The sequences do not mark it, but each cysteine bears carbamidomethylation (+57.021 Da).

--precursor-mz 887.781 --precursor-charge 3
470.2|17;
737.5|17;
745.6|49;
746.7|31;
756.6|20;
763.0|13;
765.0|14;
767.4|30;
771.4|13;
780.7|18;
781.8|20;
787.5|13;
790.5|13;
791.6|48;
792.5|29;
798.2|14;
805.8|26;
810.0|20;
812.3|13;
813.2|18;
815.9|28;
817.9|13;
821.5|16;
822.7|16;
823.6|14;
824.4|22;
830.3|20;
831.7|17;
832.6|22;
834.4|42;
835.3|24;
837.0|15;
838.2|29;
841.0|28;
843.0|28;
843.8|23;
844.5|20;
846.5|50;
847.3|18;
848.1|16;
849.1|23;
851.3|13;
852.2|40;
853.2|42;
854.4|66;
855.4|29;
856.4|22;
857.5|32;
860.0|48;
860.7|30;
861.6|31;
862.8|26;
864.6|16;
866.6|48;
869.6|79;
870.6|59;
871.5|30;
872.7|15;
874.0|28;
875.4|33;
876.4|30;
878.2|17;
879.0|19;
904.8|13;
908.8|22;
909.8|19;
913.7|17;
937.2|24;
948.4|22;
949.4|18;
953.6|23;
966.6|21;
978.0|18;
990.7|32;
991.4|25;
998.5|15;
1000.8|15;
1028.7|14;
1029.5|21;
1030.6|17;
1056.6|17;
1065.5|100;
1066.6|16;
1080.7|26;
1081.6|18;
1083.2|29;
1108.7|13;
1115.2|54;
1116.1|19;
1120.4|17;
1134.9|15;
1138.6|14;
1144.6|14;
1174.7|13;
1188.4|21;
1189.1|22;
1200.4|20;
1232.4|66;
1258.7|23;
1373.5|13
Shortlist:
1) TPSFVEQLIETESGLGEVM[+15.9949]KPPEK - probable
Modified residues: oxidation on M19; Chemical formula: C117H189N27O41S; Share of listed intensity explained: 17%; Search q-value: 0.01; Observed mass: 2660.321 Da; Residues whose order the peaks leave open: S3-F4, E6-Q7, L8-E10, T11-E17, M19-K20, P21-K24
Assigned peaks: 470.2: y_4 | 745.6: y_6 | 844.5: y_7 | 854.4: y_23^3 | 937.2: y_17^2 | 998.5: b_9-17 | 1065.5: y_19^2 | 1115.2: y_20^2 | 1144.6: b_10 | 1232.4: y_22^2

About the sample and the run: The digest was prepared with trypsin. The data were collected using CID fragmentation. Low-resolution MS/MS; allow 0.5 m/z on fragment masses.